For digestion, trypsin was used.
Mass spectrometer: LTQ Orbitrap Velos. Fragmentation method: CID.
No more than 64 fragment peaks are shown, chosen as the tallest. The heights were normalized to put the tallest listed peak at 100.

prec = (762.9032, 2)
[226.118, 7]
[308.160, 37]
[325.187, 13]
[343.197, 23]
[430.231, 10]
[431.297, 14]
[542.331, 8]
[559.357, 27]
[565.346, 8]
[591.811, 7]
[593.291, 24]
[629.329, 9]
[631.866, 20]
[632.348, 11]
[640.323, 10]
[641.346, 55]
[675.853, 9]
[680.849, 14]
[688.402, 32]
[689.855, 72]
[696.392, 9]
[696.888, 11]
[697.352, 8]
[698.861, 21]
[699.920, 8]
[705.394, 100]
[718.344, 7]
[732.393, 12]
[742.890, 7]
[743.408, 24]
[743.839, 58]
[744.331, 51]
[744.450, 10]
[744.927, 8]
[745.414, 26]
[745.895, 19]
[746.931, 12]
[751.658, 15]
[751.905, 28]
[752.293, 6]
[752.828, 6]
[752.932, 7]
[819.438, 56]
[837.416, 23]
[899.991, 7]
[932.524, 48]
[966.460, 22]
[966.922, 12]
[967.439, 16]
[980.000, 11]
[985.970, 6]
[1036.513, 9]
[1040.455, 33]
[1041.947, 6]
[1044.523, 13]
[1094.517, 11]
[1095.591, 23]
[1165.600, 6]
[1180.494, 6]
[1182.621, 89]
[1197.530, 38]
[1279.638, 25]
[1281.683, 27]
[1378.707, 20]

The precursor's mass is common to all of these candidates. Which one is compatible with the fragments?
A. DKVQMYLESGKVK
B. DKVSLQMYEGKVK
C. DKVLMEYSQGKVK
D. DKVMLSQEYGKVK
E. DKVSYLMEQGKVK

Best fit: E
Ion matches (b and y): 12 for A, 14 for B, 14 for C, 12 for D and 21 for E.

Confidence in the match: probable, 90%
Peaks accounted for: y12^2+ at 705.394 | y10 at 1182.621 | b12^2+ at 689.855 | y7 at 819.438 | y11^2+ at 641.346 | y8 at 932.524 | y6 at 688.402 | y5 at 559.357 | y11 at 1281.683 | b11 at 1279.638 | b5 at 593.291 | b3 at 343.197 | b7 at 837.416 | y9 at 1095.591 | b8 at 966.460 | b12 at 1378.707 | y4 at 431.297 | b12-18^2+ at 680.849 | b3-18 at 325.187 | y12-17^2+ at 696.888 | y11-18^2+ at 632.348 | b9 at 1094.517 | b4 at 430.231 | b11^2+ at 640.323 | y12-18^2+ at 696.392 | y5-17 at 542.331 | b2-18 at 226.118 | y10^2+ at 591.811 | y10-17 at 1165.600